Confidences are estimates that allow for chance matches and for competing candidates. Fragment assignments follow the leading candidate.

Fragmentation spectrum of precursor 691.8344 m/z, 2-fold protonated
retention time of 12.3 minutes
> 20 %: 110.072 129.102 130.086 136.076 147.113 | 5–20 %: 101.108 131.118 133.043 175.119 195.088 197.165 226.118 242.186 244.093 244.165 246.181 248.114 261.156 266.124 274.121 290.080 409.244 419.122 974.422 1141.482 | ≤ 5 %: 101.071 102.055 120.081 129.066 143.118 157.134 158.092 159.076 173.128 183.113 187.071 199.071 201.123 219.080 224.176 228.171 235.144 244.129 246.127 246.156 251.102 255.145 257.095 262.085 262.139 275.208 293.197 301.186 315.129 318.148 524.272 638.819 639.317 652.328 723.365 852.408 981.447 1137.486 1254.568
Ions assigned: y1-H2O (129.102), immonium Y (136.076), y1 (147.113), y1-NH3 (130.086), y2 (246.181), b9 (974.422), y3 (409.244), immonium C(cam) (133.043), internal C[Carbamidomethyl]EE (419.122), a1 (101.108), b2 (242.186), y10 (1141.482), internal GAD (244.093), b2-H2O (224.176), immonium E (102.055), internal AGAD (315.129), y7 (723.365), y6 (652.328), y8 (852.408), b10 (1137.486), y2-H2O (228.171), y11 (1254.568), y4 (524.272), y9 (981.447)
Peptide: KLC[Carbamidomethyl]EEAGADYVK
Certainty: confident, 99%
Mods: carbamidomethylation on C3
Mass error: -0.4 ppm
Matched intensity: 61%
Residues the ladder does not order: G7-A8

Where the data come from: Protease: trypsin. MS/MS on Q Exactive, fragmentation by HCD.